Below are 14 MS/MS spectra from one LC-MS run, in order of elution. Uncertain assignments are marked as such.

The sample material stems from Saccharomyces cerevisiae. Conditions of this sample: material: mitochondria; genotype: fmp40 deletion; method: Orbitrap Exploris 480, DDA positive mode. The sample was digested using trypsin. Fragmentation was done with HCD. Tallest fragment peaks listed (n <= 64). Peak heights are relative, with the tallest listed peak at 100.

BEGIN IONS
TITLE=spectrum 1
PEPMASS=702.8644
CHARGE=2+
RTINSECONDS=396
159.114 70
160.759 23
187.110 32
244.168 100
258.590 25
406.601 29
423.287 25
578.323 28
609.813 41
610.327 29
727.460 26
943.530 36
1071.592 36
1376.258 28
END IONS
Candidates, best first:
  SVM(+15.99)QTDNLQKPK [0.90]
Monoisotopic mass: 1403.7079 Da
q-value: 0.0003
Order not fixed by the main ion series: S1-V2, T5-D6, N7-K10, P11-K12
Peak annotations:
ion	m/z
a2	159.11
b2	187.11
y2	244.17
y10(2+)	609.81
y6	727.46
y8	943.53
y9	1071.59

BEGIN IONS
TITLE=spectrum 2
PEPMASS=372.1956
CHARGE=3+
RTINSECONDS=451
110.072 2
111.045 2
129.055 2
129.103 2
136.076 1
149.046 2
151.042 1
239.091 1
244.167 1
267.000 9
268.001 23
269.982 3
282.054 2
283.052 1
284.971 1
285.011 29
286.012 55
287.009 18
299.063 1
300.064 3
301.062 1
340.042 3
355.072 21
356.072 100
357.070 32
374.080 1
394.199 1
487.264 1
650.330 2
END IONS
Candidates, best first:
  VIDHYTNPR [0.90]
Monoisotopic mass: 1113.5567 Da
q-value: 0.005
Order not fixed by the main ion series: V1-D3, T6-R9
Peak annotations:
ion	m/z
imm(H)	110.07
imm(Y)	136.08
y6(2+)	394.20
y4	487.26
y5	650.33

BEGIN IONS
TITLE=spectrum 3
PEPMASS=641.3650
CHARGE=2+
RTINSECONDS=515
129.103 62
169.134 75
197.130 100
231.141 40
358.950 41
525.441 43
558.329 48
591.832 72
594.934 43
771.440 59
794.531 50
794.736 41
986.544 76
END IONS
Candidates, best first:
  VPVGGTPIKDNGK [0.90]
Monoisotopic mass: 1280.7089 Da
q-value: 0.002
Order not fixed by the main ion series: G4-T6, P7-K13
Peak annotations:
ion	m/z
y1-H2O	129.10
a2	169.13
b2	197.13
y12(2+)	591.83
y7	771.44
y10	986.54

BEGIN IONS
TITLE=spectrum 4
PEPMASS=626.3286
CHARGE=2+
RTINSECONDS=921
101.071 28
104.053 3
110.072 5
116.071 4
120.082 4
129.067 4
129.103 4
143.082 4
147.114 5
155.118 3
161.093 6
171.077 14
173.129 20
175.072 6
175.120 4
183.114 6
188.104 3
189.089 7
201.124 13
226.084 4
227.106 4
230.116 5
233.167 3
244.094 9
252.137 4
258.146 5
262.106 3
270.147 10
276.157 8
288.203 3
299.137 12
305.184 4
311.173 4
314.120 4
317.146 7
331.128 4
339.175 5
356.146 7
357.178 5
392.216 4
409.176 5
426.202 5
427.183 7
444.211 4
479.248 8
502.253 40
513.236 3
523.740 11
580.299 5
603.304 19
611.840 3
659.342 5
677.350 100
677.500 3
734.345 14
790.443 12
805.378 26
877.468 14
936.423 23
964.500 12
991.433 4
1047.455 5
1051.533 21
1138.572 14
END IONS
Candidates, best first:
  LSSSSLPTSSSAK [0.99]
Monoisotopic mass: 1250.6354 Da
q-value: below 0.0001
Order not fixed by the main ion series: S11-A12
Peak annotations:
ion	m/z
y1-H2O	129.10
y1	147.11
internal TS-CO	161.09
internal TS-H2O	171.08
a2	173.13
internal SS	175.07
b2-H2O	183.11
internal TS	189.09
b2	201.12
internal SSS-H2O	244.09
internal SSS	262.11
b3-H2O	270.15
y3	305.18
y7(2+)	339.18
b4-H2O	357.18
y4	392.22
b5-H2O	444.21
y5	479.25
y6	580.30
y7-H2O	659.34
y7	677.35
y8	790.44
y9	877.47
y10	964.50
y11	1051.53
y12	1138.57

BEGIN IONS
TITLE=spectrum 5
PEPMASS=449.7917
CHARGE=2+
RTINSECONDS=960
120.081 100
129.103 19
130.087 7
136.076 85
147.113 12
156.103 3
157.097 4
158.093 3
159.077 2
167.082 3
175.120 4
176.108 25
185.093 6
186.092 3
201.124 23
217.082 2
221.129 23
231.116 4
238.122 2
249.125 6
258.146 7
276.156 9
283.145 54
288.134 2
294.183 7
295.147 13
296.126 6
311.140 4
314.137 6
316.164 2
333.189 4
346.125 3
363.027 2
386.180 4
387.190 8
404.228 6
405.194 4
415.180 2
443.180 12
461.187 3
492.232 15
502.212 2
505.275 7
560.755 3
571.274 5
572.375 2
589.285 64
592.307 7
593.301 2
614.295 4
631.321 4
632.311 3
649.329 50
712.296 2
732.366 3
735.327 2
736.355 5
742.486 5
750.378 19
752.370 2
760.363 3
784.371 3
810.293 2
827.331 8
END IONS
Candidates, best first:
  GVGLSPLKK [0.90]
Monoisotopic mass: 897.5648 Da
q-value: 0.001
Order not fixed by the main ion series: G1-V2, G3-L4, S5-K8
Peak annotations:
ion	m/z
a2	129.10
y1-NH3	130.09
y1	147.11
b2	157.10
y5	572.38
y7	742.49

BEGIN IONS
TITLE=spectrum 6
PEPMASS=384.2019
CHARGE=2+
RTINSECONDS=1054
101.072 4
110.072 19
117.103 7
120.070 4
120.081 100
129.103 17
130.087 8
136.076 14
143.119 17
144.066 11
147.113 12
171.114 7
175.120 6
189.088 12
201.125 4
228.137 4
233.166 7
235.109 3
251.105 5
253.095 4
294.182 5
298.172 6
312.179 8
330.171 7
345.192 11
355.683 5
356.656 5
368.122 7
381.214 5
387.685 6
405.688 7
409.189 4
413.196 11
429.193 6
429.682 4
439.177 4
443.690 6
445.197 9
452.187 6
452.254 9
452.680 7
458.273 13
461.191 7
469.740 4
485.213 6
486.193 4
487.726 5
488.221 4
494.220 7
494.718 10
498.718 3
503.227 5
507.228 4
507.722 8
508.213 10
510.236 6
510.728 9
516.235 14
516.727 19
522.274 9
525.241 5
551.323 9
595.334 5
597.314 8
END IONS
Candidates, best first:
  DTVASFK [0.99]
Monoisotopic mass: 766.3861 Da
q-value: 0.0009
Order not fixed by the main ion series: D1-T2
Peak annotations:
ion	m/z
imm(F)	120.08
y1-H2O	129.10
y1-NH3	130.09
y1	147.11
a2	189.09
y2	294.18
y3	381.21
y4	452.25
y5	551.32

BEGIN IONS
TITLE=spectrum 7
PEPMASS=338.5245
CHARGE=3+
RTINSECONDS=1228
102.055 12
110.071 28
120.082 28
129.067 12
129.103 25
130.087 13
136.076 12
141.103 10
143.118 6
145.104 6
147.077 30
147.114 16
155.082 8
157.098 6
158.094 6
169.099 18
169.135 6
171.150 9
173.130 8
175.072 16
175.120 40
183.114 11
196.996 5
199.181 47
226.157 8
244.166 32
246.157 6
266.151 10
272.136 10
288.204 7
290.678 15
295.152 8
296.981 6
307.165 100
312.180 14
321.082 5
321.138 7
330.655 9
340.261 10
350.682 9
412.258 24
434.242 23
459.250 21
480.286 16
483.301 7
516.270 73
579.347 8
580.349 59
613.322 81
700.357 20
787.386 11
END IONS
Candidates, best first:
  LLSSPGFHR [0.99]
Monoisotopic mass: 1012.5454 Da
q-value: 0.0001
Order not fixed by the main ion series: none
Peak annotations:
ion	m/z
imm(H)	110.07
imm(F)	120.08
internal SS-CO	147.08
internal PG	155.08
y1-NH3	158.09
internal SS	175.07
y1	175.12
a2	199.18
y2-NH3	295.15
y5(2+)	307.17
y2	312.18
y6(2+)	350.68
y3	459.25
b5-H2O	480.29
y4	516.27
y5	613.32
y6	700.36
y7	787.39

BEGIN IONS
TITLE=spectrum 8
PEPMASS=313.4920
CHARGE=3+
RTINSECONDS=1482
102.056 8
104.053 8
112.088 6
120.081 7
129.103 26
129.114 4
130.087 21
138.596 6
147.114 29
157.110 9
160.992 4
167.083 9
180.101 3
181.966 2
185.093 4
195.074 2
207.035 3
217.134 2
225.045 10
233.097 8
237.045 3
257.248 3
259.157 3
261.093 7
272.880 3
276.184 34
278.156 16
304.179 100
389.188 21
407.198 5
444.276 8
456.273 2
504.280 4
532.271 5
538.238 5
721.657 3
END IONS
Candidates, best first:
  RFPMEMK [0.99]
Monoisotopic mass: 937.4514 Da
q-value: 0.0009
Order not fixed by the main ion series: R1-F2
Peak annotations:
ion	m/z
imm(E)	102.06
imm(M)	104.05
imm(R-NH3)	112.09
imm(F)	120.08
y1-H2O	129.10
a1	129.11
y1-NH3	130.09
y1	147.11
internal ME-CO	233.10
internal ME	261.09
a2	276.18
y2	278.16
b2	304.18
y3-H2O	389.19
y3	407.20
a4	504.28
b4	532.27
y4	538.24

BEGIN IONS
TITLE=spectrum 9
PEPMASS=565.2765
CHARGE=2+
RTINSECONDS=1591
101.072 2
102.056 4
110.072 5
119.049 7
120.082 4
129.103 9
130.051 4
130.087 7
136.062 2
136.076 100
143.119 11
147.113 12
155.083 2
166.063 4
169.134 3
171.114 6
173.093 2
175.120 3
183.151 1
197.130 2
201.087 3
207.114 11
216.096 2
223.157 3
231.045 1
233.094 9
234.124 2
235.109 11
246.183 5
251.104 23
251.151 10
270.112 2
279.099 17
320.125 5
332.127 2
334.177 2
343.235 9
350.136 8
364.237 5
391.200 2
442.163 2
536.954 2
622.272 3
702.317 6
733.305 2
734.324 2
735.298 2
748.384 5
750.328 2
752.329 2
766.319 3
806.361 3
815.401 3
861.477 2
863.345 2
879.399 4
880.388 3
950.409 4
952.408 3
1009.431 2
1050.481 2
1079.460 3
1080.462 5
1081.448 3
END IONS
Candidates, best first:
  IHLPM(+15.99)EDMK [0.60]
  IHLPMEDM(+15.99)K [0.30]
The doubt is over which residue is modified.
Peak annotations for the first candidate:
ion	m/z
imm(E)	102.06
imm(H)	110.07
y1-H2O	129.10
y1-NH3	130.09
y1	147.11
a2	223.16
b2	251.15
b3	364.24
y6-CH4SO	702.32
y6	766.32
y7-CH4SO	815.40
y7	879.40

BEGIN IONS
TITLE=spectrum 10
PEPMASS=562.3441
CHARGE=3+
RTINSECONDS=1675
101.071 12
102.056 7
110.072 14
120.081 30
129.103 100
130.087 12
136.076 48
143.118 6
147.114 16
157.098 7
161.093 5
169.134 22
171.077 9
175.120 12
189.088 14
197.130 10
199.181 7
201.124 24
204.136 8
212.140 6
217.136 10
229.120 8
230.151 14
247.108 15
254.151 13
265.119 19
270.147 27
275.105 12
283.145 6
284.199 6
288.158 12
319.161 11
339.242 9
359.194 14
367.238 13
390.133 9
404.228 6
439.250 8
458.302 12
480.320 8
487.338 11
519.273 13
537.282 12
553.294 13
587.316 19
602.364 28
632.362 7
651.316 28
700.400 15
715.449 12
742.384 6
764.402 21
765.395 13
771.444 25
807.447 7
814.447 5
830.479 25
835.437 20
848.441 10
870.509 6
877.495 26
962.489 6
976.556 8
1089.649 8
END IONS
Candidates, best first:
  TKPVGIIVPNHAPLTK [0.90]
Monoisotopic mass: 1684.0036 Da
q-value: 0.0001
Order not fixed by the main ion series: T1-K2, P3-I6, P9-A12, P13-T15
Peak annotations:
ion	m/z
imm(H)	110.07
y1-H2O	129.10
y1-NH3	130.09
y1	147.11
b2-H2O	212.14
b2	230.15
y8(2+)	439.25
y4	458.30
y8	877.50
y9	976.56
y10	1089.65

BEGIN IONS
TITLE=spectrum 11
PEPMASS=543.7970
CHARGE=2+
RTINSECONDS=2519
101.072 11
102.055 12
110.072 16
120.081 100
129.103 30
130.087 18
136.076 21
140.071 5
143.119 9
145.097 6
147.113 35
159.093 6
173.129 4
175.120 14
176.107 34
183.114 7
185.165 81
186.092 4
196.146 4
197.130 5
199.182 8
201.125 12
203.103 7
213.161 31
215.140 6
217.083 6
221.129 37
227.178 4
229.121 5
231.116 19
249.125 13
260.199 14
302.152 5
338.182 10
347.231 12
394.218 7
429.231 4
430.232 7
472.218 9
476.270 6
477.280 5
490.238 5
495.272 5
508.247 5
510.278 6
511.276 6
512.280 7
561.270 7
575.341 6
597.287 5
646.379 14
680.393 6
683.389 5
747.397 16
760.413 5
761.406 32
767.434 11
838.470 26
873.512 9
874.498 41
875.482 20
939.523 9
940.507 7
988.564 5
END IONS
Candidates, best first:
  FTASTFTAIK [0.99]
Monoisotopic mass: 1085.5757 Da
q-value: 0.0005
Order not fixed by the main ion series: F6-A8
Peak annotations:
ion	m/z
imm(F)	120.08
y1-H2O	129.10
y1-NH3	130.09
y1	147.11
a2	221.13
b2-H2O	231.12
b2	249.13
y2	260.20
b3-H2O	302.15
b5-H2O	490.24
b5	508.25
y6	680.39
y7	767.43
y8	838.47
y9	939.52

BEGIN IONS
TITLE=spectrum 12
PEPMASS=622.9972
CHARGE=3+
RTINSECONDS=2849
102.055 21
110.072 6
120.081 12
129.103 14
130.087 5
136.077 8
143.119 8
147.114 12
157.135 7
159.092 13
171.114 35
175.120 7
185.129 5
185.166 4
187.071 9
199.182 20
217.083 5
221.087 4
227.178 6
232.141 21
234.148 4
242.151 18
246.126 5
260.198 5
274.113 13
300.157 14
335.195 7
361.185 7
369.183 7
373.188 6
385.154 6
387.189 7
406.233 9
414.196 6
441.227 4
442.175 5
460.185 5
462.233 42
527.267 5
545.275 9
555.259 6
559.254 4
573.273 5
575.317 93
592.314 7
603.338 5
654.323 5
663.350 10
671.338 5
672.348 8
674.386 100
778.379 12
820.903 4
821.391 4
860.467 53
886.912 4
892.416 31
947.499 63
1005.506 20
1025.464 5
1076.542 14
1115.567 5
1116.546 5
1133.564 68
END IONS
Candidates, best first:
  LISSEKEYSNIVEDIK [0.90]
Monoisotopic mass: 1865.9622 Da
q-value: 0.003
Order not fixed by the main ion series: S3-I11, V12-D14
Peak annotations:
ion	m/z
imm(E)	102.06
y1-H2O	129.10
y1-NH3	130.09
imm(Y)	136.08
y1	147.11
a2	199.18
b2	227.18
y2	260.20
y5	603.34
y14(2+)	820.90
Likely co-fragmented peptide: IGESWVITEGR/2 at m/z 623.83, with b2 171.11, y1 175.12, y2 232.14, b3 300.16, y3 361.19, b4 387.19, y4 462.23, b5 573.27, y5 575.32, y6 674.39, y7 860.47, y8 947.50, y9 1076.54, y10 1133.56

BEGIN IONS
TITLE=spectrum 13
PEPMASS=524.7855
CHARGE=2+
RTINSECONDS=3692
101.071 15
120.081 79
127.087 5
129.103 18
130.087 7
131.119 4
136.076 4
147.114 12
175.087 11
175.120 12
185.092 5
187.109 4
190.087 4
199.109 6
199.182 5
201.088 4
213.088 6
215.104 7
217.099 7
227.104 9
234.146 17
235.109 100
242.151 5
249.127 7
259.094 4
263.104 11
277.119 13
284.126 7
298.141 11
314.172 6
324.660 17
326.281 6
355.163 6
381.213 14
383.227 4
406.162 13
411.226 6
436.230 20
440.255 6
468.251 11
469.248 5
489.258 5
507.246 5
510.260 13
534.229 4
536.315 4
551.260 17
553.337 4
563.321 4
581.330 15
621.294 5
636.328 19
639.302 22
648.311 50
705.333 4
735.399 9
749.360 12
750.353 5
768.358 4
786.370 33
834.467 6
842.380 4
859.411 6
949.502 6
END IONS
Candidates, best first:
  VDVVFGWAR [0.99]
Monoisotopic mass: 1047.5502 Da
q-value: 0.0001
Order not fixed by the main ion series: G6-A8
Peak annotations:
ion	m/z
imm(F)	120.08
y1	175.12
a2	187.11
b2	215.10
b3	314.17
y4	489.26
y5	636.33
y6	735.40
y7	834.47
y8	949.50
Likely co-fragmented peptide: DFFEEFSK/2 at m/z 524.74, with y1 147.11, y2 234.15, b2 263.10, y3 381.21, y4 510.26, y5 639.30, y6 786.37

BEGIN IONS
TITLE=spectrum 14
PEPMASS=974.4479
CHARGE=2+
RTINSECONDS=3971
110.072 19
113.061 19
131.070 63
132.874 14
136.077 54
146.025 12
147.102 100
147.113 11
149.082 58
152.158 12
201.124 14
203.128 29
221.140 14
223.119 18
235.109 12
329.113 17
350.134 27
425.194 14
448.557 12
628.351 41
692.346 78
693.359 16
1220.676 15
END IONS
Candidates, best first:
  AYDLDGTEYDIPGLMM(+15.99)K [0.50]
  AYDLDGTEYDIPGLM(+15.99)MK [0.40]
The doubt is over which residue is modified.
Peak annotations for the first candidate:
ion	m/z
imm(Y)	136.08
y1	147.11
b2	235.11
b3	350.13
y6-CH4SO	628.35
y6	692.35